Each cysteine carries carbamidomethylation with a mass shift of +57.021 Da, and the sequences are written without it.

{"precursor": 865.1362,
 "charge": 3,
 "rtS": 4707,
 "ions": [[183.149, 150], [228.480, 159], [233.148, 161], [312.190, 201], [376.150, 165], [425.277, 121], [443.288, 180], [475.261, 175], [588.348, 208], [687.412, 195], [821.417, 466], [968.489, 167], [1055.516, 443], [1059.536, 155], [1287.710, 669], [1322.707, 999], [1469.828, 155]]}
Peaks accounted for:
ion	m/z
y5	475.261
y6 +L	588.348
y7 +V	687.412
y12	1322.707
b11	1059.536
int(PYD)	376.150
Call: SDKTVALASGEVIPYDFLVLATGAR (60%)
Measured neutral mass: 2592.387 Da

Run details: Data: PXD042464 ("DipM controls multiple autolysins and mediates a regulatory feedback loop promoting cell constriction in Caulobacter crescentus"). Derived from Caulobacter vibrioides. Recorded for this sample: strain: NA1000 derivative; material: cells; extract: anti-FLAG co-immunoprecipitation after formaldehyde crosslinking. Protease for the digest: trypsin. Recorded with HCD fragmentation (instrument: Q Exactive Plus).